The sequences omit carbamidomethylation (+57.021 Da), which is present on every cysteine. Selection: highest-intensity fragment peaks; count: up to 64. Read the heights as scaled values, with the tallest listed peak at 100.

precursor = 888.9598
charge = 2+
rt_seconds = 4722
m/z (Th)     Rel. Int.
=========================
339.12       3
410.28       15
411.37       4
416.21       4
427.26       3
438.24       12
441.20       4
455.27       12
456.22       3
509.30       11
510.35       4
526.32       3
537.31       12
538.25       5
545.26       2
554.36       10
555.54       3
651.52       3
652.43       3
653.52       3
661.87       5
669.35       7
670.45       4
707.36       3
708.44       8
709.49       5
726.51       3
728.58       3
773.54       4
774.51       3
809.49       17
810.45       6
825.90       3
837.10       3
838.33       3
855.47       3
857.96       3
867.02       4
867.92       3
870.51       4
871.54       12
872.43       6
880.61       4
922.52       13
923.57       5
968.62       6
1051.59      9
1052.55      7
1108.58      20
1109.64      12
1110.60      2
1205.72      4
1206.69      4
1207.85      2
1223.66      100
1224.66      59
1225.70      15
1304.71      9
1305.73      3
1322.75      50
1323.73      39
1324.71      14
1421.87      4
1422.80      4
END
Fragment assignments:
mz,ion
1223.66,y11
1224.66,y11 isotope
1322.75,y12
1323.73,y12 isotope
1108.58,y10
809.49,y7
922.52,y8
1109.64,y10 isotope
537.31,b6-NH3
438.24,b5-NH3
455.27,b5
554.36,b6
1304.71,y12-H2O
1051.59,y9
669.35,b7
810.45,y7 isotope
968.62,b10
538.25,b6-NH3 isotope
923.57,y8 isotope
661.87,y12^2+
1206.69,y11-NH3
416.21,y4
670.45,b7 isotope
1421.87,y13
1422.80,y13 isotope
855.47,b9
652.43,b7-NH3
427.26,a5
726.51,b8
555.54,b6 isotope
651.52,b7-H2O
456.22,b5 isotope
339.12,b4-NH3
545.26,y5
1207.85,y11-NH3 isotope
Proposed sequence: LGANVVN(+0.98)GEITYEAVAR [near certain, 99%]
Modifications: deamidation on N7
Elemental formula: C77H125N21O27
Theoretical neutral mass: 1775.9054 Da
Precursor mass error: -0.2 ppm
Share of listed intensity explained: 74%
Cleavages seen: 9 of 16
From protein: Alanine dehydrogenase (HNR31_001177, A0A7V9Z5G0)
Location: 341-357
Order taken from the database: L1-N4, T11-Y12, A14-R17

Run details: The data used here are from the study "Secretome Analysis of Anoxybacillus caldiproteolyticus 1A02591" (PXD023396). Biological source: Thermaerobacillus caldiproteolyticus. Culture supernatant after 12 h at 55°C in casein medium; proteins precipitated with TCA/acetone, denatured in guanidine-HCl, reduced, alkylated, trypsin digested, ZipTip C18 desalted; LC-MS/MS on LTQ Orbitrap Elite. The sample: strain: 1A02591; material: culture supernatant (secretome); medium: casein medium (0.3% casein, 0.2% yeast extract, artificial seawater, pH 7.5); time: 12 h growth at 55°C; extract: TCA/acetone precipitated proteins, trypsin digest; genome: JAEILW000000000. The digesting enzyme was trypsin. Instrument: LTQ Orbitrap Elite (fragmentation by CID). MS2 resolution: low (0.5 m/z tolerance).